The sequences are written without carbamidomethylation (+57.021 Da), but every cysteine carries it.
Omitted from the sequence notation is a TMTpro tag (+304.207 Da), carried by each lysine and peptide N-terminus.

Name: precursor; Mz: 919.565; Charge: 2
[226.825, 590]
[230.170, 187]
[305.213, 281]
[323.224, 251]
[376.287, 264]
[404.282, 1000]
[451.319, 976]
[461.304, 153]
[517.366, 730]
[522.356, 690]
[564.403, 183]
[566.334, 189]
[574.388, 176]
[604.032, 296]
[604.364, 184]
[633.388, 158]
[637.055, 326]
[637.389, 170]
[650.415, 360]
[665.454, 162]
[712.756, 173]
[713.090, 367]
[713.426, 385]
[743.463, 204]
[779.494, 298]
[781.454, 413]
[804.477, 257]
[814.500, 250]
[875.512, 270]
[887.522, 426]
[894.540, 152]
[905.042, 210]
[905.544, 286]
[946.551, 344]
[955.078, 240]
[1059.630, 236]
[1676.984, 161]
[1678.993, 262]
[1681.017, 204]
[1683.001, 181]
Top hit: VGLTEAAINTLK - 95%
PTMs: only the fixed ones | Elemental formula: C70[13C]14H146N16[15N]4O24 | Calculated monoisotopic mass: 1837.1170 Da | Backbone bonds with an ion: 10 of 11 | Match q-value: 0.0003 | Protein: Similar to cell wall-associated protein wapA (Bd0109, Q6MRH5) | Protein's organism: Bdellovibrio bacteriovorus | Measured neutral mass: 1837.115 Da | Order not shown by the fragments: T4-E5
Peaks accounted for:
305.213: cleaved tag
376.287: a1
404.282: b1
451.319: y1
461.304: b2
564.403: y2
574.388: b3
665.454: y3
779.494: y4
804.477: b5
875.512: b6
946.551: b7
1059.630: b8

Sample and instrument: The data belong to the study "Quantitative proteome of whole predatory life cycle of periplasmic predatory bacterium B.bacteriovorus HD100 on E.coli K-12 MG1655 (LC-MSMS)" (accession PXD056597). Species sampled: Bdellovibrio bacteriovorus HD100. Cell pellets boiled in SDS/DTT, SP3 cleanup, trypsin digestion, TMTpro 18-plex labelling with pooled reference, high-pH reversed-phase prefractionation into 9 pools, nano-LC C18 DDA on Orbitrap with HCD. Sample details: strain: HD100 and K-12 MG1655; material: cell pellet; genotype: wild type; medium: Ca/HEPES buffer. Enzyme: trypsin. These spectra were measured on Orbitrap Fusion Lumos.